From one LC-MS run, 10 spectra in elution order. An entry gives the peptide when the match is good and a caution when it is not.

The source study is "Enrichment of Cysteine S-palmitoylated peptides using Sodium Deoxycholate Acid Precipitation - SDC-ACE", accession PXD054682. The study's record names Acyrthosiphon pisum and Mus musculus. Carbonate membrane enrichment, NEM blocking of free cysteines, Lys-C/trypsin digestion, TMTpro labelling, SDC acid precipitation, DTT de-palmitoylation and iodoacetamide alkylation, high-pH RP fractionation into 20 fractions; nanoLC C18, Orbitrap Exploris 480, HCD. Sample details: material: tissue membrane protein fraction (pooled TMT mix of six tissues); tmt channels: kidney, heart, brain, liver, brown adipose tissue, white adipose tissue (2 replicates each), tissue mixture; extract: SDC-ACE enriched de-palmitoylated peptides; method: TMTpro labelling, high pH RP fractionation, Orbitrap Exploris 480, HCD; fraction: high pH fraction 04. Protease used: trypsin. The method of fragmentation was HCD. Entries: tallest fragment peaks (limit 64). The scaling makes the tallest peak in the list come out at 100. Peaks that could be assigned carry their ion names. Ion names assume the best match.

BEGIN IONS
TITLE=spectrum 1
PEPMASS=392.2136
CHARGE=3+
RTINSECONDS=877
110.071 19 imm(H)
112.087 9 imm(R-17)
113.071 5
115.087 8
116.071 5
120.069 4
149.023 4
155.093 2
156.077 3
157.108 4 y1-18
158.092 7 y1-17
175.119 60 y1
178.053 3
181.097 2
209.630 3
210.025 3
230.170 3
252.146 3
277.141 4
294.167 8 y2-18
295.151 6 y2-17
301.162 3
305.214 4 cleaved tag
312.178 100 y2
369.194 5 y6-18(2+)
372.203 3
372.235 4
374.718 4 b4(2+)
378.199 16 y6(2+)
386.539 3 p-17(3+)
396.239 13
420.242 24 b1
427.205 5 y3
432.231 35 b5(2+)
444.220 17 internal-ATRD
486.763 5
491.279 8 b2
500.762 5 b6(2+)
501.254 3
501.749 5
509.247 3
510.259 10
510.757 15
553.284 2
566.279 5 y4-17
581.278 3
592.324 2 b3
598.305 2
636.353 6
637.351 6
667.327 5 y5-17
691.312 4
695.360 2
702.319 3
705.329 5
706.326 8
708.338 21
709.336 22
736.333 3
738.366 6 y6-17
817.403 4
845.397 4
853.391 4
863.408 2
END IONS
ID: (+304.21)-DATRDHR [90%]
Molecular formula: C41[13C]7H80N16[15N]2O16; Bonds covered: 6 of 6; Protein's organism: Mus musculus; Neutral mass: 1173.619 Da

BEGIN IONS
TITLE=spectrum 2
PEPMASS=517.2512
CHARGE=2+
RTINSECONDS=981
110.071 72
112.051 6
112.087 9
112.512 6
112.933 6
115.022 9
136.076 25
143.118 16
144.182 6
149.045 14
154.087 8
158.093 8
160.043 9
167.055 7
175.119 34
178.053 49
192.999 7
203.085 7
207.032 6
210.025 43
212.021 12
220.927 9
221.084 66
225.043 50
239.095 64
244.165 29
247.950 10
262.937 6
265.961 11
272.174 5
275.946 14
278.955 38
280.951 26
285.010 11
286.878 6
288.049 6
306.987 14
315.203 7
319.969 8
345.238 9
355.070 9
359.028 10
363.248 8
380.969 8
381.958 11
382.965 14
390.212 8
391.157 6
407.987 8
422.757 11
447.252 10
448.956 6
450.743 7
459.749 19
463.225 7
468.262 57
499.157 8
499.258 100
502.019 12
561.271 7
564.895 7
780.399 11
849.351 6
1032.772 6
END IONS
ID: unidentified
Neutral mass: 1032.488 Da

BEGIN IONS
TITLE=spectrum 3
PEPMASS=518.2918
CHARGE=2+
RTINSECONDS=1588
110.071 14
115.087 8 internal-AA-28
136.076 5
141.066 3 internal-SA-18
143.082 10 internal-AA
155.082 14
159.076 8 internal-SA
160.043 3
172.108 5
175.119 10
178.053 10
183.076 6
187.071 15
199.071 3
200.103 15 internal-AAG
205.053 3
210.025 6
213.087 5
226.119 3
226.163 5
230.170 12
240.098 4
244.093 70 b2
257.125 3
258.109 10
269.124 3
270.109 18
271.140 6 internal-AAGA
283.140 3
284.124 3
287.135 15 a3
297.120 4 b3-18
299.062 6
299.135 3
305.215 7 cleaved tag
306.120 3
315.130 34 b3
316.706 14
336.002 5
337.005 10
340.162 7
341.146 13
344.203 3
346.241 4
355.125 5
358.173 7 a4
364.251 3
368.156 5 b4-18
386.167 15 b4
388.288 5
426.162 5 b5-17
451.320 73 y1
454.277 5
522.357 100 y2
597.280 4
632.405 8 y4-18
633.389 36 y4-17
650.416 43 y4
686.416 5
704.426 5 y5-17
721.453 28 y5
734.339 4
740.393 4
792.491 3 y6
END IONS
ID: (+42.01)-NSAAGAAK(+304.21) [65%]; something else [35%]
Neutral mass: 1034.569 Da

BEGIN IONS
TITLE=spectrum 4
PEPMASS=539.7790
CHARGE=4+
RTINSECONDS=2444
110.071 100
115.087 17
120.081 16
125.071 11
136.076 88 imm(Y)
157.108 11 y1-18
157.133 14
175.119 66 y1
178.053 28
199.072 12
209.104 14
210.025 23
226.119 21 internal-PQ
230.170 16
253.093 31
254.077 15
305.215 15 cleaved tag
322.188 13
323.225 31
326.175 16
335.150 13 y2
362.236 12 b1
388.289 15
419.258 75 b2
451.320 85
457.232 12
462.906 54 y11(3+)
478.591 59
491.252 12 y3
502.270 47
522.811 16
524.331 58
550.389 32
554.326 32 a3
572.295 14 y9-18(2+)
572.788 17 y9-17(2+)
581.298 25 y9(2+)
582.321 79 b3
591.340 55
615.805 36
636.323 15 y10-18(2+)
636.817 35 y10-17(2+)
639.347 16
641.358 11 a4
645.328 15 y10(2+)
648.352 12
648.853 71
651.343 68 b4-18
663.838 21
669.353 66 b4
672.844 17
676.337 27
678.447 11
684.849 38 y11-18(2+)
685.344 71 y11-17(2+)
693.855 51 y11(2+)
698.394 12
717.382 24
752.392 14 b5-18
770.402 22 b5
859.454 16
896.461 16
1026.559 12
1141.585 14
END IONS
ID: (+304.21)-GGYSTPQTLANRDRC(+57.02)R [99%]
Molecular formula: C82[13C]7H147N29[15N]2O29S; Bonds covered: 10 of 15; Protein's organism: Mus musculus; Neutral mass: 2155.087 Da

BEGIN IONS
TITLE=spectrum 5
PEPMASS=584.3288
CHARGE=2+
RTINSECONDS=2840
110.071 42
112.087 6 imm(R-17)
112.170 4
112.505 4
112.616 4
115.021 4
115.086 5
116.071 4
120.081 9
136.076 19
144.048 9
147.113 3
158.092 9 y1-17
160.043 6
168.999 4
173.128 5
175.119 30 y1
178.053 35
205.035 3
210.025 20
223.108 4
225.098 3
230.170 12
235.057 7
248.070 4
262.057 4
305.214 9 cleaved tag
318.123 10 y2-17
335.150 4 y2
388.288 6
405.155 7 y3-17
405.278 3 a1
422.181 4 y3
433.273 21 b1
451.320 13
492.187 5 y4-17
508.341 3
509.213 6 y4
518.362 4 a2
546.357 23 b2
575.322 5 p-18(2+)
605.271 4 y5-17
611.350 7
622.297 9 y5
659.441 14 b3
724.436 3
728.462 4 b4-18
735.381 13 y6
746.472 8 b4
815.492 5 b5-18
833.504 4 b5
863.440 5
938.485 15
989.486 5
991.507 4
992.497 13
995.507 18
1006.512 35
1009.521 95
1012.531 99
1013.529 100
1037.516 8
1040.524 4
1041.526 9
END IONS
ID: (+304.21)-QILSSC(+57.02)R [40%]; (+304.21)-IQLSSC(+57.02)R [35%]; something else [25%]
Neutral mass: 1166.643 Da

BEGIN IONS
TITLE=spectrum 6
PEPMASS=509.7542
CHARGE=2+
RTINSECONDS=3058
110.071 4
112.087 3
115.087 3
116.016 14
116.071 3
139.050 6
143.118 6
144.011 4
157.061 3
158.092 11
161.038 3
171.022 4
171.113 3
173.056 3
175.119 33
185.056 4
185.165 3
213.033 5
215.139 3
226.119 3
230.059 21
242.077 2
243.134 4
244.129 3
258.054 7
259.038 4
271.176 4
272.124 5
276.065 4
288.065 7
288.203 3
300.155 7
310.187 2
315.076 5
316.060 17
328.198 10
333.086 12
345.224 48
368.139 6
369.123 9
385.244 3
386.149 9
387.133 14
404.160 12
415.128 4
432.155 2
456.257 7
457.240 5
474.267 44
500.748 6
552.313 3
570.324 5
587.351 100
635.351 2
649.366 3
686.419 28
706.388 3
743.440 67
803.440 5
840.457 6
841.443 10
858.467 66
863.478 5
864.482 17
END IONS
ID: not identified
Neutral mass: 1017.494 Da

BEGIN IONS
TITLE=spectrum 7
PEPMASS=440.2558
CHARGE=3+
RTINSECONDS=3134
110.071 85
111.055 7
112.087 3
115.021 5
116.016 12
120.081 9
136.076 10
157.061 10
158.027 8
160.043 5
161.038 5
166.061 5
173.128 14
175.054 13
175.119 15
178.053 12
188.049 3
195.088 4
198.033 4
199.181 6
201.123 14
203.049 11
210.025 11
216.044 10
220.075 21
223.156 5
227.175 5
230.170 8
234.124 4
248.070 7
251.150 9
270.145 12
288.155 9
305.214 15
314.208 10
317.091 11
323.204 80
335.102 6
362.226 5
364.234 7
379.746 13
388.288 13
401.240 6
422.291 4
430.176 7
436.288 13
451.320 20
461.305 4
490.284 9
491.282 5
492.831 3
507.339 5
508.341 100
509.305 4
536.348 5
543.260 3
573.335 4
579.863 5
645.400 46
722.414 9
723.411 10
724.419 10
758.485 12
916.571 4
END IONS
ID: no confident match
Neutral mass: 1317.746 Da

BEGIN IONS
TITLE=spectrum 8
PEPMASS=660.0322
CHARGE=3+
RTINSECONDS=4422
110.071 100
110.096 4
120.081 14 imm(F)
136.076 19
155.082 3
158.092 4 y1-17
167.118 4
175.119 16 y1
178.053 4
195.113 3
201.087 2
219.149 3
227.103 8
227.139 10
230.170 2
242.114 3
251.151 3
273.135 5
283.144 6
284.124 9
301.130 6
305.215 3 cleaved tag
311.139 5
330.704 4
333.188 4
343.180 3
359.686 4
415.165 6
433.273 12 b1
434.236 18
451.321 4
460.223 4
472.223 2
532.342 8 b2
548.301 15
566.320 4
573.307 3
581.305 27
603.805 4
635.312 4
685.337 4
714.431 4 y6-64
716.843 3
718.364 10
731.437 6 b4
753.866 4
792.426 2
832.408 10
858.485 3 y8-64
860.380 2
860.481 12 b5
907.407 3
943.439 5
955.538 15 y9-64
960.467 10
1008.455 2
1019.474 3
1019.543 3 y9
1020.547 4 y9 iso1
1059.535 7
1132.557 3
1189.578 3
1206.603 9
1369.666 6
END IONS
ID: (+304.21)-QVQAEVPGSPIFVM(+15.99)R [55%]; something else [45%]
Neutral mass: 1977.075 Da

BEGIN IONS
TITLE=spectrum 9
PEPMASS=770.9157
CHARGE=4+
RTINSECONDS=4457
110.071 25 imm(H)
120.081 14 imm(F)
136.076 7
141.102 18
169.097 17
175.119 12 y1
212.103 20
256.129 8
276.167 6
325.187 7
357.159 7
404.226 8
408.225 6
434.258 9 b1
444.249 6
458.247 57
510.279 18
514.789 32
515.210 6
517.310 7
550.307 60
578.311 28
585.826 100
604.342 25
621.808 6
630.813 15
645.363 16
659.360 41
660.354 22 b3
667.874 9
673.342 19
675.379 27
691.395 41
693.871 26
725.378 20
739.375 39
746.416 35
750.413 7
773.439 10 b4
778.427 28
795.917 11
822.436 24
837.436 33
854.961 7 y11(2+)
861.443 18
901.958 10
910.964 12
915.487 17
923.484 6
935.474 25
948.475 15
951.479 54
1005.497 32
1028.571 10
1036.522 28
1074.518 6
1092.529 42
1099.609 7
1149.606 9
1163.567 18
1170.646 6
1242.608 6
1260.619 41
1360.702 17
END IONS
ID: (+304.21)-EPEIQETLQSEHFQLC(+57.02)K(+304.21)TVR [40%]; something else [60%]
Neutral mass: 3079.634 Da
Probably mixed in: (+304.21)-LSSGEHIAAFC(+57.02)LTEPASGSDAASIQTR, 4+, precursor 770.89. Ions: 276.167 is y2 | 404.226 is y3 | 517.310 is y4 | 604.342 is y5 | 675.379 is y6 | 746.416 is y7 | 778.427 is b5 | 861.443 is y8 | 915.487 is b6 | 948.475 is y9 | 1005.497 is y10 | 1028.571 is b7 | 1092.529 is y11 | 1099.609 is b8 | 1163.567 is y12 | 1170.646 is b9 | 1260.619 is y13

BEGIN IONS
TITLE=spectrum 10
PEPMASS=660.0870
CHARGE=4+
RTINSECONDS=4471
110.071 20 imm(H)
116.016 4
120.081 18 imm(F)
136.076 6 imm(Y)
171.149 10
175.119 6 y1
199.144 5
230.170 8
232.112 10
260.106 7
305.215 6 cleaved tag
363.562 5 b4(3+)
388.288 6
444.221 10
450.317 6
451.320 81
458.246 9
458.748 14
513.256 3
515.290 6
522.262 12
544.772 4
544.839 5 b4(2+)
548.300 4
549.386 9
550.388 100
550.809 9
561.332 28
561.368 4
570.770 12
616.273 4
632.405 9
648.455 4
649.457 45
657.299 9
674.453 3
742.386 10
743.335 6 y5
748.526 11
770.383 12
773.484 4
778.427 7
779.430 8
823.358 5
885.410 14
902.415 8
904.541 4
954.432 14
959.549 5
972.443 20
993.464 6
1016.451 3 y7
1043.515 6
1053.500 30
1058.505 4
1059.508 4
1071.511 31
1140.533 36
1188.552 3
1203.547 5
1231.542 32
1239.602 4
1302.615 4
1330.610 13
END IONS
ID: (+304.21)-K(+304.21)VHDFEEQC(+57.02)IEEYFR [25%]; something else [75%]
Neutral mass: 2636.319 Da